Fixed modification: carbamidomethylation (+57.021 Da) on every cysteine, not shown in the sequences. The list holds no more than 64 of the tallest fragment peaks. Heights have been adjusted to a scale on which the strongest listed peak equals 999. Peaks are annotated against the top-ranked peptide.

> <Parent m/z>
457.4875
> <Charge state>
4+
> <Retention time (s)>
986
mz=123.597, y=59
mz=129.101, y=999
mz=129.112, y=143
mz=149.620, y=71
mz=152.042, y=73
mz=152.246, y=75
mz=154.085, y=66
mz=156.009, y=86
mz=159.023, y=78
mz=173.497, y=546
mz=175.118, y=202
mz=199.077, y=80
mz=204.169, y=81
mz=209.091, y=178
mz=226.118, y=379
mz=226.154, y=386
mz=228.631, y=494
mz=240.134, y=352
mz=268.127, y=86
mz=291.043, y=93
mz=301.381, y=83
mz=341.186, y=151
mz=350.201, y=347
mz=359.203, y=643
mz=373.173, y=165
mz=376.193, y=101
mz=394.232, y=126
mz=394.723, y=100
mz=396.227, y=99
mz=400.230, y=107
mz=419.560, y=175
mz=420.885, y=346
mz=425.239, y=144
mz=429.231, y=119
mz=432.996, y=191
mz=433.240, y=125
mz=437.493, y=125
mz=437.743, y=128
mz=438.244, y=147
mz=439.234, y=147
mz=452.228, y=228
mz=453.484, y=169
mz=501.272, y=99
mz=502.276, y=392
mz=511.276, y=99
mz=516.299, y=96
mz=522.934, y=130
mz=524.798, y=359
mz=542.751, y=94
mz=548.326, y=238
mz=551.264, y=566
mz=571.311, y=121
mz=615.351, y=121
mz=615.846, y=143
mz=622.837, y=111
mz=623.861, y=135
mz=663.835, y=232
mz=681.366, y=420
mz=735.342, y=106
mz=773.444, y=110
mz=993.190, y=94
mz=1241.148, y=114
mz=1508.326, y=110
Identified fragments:
175.118,y1+
359.203,y3+
228.631,y4++
681.366,y6+
341.186,y6++
551.264,y9++
663.835,y11++
571.311,y14+++
373.173,b3+
501.272,b4+
438.244,y4-H2O+
439.234,y4-NH3+
502.276,y9-H3PO4++
542.751,y9-NH3++
226.118,b2-H2O+
524.798,b9-H3PO4++
432.996,precursor-H3PO4++++
129.112,R immonium
Rank 1: DKEKPKPRS[+79.9663]PQPPSR (fairly high, 95%)
Modified residues: phosphorylation on S9 | Precursor mass error: +0.5 ppm | Explained intensity: 40% | Backbone bonds with an ion: 8 of 14 | Protein match: Zinc finger CCCH domain-containing protein 18 (Zc3h18, Q0P678) | Neutral mass: 1825.921 Da | Order taken from the database: K2-E3, P5-K6, P7-S9, P10-Q11, P13-S14

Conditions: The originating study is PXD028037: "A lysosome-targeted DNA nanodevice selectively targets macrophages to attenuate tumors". Organism(s): Mus musculus. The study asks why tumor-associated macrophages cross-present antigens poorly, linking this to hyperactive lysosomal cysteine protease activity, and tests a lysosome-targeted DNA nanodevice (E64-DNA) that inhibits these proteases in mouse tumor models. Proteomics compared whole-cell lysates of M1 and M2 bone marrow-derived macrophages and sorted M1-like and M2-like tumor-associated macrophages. Cells lysed in 4% sodium deoxycholate, reduced with DTT, alkylated with iodoacetamide, trypsin digested overnight, SDC removed by TFA precipitation, desalted on Oasis HLB µElution plate; LC-MS/MS on Orbitrap Fusion Lumos. The enzyme used for digestion was trypsin. Data were collected with HCD fragmentation on Orbitrap Fusion Lumos.